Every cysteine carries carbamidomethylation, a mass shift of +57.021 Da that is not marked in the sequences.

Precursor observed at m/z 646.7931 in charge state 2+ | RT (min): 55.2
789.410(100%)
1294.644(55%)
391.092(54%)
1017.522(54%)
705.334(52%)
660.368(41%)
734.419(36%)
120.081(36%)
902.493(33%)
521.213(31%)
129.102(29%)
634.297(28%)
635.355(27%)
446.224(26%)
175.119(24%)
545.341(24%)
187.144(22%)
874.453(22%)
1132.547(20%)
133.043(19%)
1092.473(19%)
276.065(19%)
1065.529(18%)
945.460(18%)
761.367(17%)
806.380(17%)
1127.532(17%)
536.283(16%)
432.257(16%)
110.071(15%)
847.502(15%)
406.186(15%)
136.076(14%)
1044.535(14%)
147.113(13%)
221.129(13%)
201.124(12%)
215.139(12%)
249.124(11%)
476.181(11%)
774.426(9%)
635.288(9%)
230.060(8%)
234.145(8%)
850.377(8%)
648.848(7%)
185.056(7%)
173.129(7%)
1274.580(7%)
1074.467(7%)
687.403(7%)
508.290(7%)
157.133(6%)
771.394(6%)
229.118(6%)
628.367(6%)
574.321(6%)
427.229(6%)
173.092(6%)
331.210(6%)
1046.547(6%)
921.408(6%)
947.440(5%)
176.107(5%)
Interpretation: CDDIEDITGVR
Estimated confidence: 99%
Modified residues: only the fixed ones
Calculated monoisotopic mass: 1291.5714 Da
Backbone bonds with an ion: 9 of 10
Observed mass: 1291.572 Da
Cleavage: one end was not made by the enzyme
Stretches of unproven order: G9-V10
Fragment ions:
133.043 a1
175.119 y1
276.065 b2
331.210 y3
391.092 b3
432.257 y4
545.341 y5
660.368 y6
771.394 y7-H2O
789.410 y7
902.493 y8
1017.522 y9
1132.547 y10

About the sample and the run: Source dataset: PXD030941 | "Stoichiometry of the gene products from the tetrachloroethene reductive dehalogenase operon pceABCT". Digestion enzyme: trypsin. Mass spectrometer: Orbitrap Exploris 480.